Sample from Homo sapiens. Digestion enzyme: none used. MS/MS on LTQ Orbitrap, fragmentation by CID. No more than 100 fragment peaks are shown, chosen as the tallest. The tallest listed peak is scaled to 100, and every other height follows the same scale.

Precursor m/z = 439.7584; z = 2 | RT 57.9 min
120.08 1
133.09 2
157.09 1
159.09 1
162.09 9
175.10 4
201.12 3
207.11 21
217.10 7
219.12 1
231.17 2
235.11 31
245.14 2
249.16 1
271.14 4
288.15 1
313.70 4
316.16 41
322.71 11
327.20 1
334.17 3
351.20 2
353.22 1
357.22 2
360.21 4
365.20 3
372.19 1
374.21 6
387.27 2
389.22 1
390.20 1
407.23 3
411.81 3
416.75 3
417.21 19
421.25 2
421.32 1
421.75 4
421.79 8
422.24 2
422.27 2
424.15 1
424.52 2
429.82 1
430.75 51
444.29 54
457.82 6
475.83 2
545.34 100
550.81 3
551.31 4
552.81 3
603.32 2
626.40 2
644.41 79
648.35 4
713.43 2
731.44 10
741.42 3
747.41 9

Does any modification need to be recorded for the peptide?
No, none to report.

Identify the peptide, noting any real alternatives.
FSVTGRVL
Certainty: 0.99

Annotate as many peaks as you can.
120.08: imm. F, 201.12: int(VT), 207.11: a(2), 217.10: b(2)-H2O, 231.17: y(2), 235.11: b(2), 288.15: int(SVT), 313.70: y(6)-H2O++, 316.16: b(3)-H2O, 322.71: y(6)++, 334.17: b(3), 357.22: y(7)-H2O++, 365.20: b(7)-H2O++, 374.21: b(7)++, 387.27: y(3), 417.21: b(4)-H2O, 430.75: parent-H2O++, 444.29: y(4), 545.34: y(5), 626.40: y(6)-H2O, 644.41: y(6), 648.35: b(6), 713.43: y(7)-H2O, 731.44: y(7), 747.41: b(7)

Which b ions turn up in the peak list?
b2, b3, b6 and b7.